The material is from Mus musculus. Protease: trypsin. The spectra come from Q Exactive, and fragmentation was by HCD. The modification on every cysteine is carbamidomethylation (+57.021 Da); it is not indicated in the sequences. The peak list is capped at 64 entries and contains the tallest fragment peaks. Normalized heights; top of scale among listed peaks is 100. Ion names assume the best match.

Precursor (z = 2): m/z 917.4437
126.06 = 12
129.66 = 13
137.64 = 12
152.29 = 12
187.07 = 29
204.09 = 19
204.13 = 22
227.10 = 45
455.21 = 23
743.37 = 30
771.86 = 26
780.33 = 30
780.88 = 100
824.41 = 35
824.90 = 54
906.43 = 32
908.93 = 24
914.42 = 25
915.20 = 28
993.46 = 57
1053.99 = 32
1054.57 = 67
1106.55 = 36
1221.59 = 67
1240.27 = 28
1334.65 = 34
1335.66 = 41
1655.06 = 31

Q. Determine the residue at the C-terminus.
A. Residue: lysine (K).

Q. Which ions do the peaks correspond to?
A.
  204.13 y2
  743.37 y7
  906.43 y8
  993.46 y9
  1106.55 y10
  1221.59 y11
  1334.65 y12
  780.88 y14++
  824.41 y15++
  187.07 b2
  771.86 y14-H2O++
  227.10 internal-PE
  455.21 internal-PELD
  1335.66 y12 M+1

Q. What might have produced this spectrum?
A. GESPELDLSYSHSDLGK
Confidence: 90%

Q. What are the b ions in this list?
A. b2.